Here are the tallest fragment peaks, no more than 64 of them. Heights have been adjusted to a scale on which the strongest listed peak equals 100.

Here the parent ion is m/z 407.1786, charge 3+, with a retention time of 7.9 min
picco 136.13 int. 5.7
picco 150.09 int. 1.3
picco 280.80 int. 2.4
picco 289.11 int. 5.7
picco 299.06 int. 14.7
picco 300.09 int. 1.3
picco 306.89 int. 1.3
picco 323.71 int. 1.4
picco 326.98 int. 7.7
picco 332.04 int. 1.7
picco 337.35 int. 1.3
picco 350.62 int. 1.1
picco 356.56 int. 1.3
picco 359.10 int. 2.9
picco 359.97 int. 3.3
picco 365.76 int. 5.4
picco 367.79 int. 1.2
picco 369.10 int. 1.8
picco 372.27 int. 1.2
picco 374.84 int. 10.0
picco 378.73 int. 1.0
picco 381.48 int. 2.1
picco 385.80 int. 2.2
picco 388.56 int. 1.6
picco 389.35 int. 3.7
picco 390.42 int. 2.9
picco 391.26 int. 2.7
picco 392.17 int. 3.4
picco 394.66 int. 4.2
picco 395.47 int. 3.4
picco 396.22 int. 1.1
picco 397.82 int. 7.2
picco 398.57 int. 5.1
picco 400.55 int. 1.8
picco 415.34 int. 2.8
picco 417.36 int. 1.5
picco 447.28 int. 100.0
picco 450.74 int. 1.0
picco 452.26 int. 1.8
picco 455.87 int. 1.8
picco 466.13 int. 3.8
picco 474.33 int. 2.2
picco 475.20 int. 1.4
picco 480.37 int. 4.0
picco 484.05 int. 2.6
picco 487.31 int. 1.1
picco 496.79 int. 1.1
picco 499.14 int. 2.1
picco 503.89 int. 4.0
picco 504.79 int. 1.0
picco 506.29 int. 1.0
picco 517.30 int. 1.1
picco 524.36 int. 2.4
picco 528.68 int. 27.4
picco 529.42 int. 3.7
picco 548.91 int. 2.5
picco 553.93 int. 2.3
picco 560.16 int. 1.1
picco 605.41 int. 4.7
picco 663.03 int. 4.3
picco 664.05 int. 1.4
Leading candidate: YYAM(+15.99)DRDNR (confidence 0.98)
Elemental formula: C50H74N16O18S
Theoretical neutral mass: 1218.5088 Da
Mass error: +4.3 ppm
Intensity explained: 54%
Bond coverage: 4 of 8
Protein's organism: Trichococcus patagoniensis
Neutral mass: 1218.514 Da
Stretches of unproven order: A3-D5, R6-D7, N8-R9
Fragment assignments: 280.80 = y4(2+), 289.11 = y2, 299.06 = a2, 326.98 = b2, 447.28 = y7(2+), 466.13 = b7(2+), 528.68 = y8(2+)

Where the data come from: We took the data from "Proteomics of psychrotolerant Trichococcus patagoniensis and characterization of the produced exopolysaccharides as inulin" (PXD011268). The sample was taken from Trichococcus patagoniensis. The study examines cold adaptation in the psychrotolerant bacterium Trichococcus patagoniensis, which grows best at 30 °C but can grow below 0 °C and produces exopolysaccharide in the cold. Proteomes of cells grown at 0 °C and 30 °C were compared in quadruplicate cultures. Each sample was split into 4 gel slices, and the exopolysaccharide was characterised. Experimental condition: strain: DSM 18806T; material: cells; treatment: growth at 0 °C; extract: French press lysate, in-gel tryptic digest; fraction: gel slice b. Protease used: trypsin. The instrument was LTQ Orbitrap, and the fragmentation method was CID. The fragment scans are low resolution (about ±0.5 m/z).